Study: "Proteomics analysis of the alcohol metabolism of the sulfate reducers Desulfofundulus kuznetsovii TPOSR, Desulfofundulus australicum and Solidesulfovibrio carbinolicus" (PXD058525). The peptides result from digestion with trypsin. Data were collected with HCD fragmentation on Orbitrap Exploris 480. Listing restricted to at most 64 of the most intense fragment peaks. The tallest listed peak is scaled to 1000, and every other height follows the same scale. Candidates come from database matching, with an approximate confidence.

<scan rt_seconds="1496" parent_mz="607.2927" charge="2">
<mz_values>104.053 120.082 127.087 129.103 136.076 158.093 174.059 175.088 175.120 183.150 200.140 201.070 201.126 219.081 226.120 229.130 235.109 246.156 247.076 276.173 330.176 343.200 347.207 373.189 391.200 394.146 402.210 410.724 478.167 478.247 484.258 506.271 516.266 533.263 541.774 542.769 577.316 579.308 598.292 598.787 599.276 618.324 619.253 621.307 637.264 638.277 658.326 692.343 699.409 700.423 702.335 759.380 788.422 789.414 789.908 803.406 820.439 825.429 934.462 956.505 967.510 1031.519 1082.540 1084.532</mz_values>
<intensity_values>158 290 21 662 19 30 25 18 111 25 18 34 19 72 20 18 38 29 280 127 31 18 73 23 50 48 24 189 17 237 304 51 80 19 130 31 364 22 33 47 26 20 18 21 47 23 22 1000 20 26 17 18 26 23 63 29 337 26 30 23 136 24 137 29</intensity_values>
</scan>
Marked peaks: y1 at 175.120, y2 at 246.156, y3 at 347.207, y4 at 478.247, y5 at 577.316, y6 at 692.343, y7 at 820.439, y7²⁺ at 410.724, y8 at 967.510, y8²⁺ at 484.258, y9 at 1082.540, y9²⁺ at 541.774, b2 at 247.076, b3 at 394.146, b5 at 637.264, y1-NH3 at 158.093, y2-NH3 at 229.130, y3-NH3 at 330.176, y7-NH3 at 803.406, y7-NH3²⁺ at 402.210, y9-NH3²⁺ at 533.263, b5-H2O at 619.253, a2 at 219.081, p-H2O²⁺ at 598.292, internal-FK at 276.173, internal-KDV at 343.200, internal-DFK at 391.200, imm M at 104.053, imm F at 120.082
Peptide matches:
  MDFKDVMTAR - 0.99
Molecular formula: C51H84N14O16S2
Calculated monoisotopic mass: 1212.5631 Da
Share of listed intensity explained: 73%
Cleavages seen: 9 of 9